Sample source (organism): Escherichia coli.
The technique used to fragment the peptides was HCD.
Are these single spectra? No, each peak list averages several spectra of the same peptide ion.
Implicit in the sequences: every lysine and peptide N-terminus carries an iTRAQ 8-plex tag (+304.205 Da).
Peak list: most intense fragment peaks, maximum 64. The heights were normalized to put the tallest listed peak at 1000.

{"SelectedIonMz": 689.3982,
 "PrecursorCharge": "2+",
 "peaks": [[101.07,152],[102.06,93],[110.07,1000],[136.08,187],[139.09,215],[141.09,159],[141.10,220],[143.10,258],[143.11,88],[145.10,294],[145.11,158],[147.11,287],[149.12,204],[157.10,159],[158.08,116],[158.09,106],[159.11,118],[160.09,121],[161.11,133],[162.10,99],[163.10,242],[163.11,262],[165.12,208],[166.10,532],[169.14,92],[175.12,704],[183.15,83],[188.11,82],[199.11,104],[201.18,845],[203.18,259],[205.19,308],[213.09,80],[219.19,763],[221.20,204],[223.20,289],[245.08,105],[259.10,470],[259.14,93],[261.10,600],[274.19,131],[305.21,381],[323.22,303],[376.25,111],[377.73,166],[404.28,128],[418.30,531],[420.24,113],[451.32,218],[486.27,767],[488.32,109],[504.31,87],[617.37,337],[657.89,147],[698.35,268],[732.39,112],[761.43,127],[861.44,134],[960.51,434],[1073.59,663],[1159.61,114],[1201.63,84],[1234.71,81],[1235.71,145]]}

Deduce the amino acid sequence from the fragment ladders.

Precursor m/z 689.3982 at 2+ works out to 1376.782 Da neutral mass.

y ladder, read from the C-terminal end, beginning with water plus a proton (19.018):
y1 175.12: +156.10 = R
y? 488.32: +313.20 = a gap (residues unknown)
y? 617.37: +129.05 = E
y? 732.39: +115.02 = D
y? 861.44: +129.05 = E
y? 960.51: +99.07 = V
Delta (MH+ - last y): 417.28 = L/I with the terminal +304.21

b-ion ladder, read starting at the N-terminus, from a single proton (1.007):
b1 418.30: +417.29 = L/I with the terminal +304.21
b? 761.43: +343.13 = a gap (residues unknown)

What the steps support is LVEDE[313.20]R; they leave the rest open. L = Leu or Ile.

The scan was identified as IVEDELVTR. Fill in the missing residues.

- LVT: calculated 313.200, observed 313.20
Calculated mass 1376.782 Da; observed 1376.782 Da.

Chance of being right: 99%
Identified fragments: y1 175.12; b1 418.30; y8 960.51; cleaved tag 305.21; y5 617.37; y7 861.44; b4 761.43; y6 732.39; y4 488.32; y1-NH3 158.09; y2-NH3 259.14; E immonium 102.06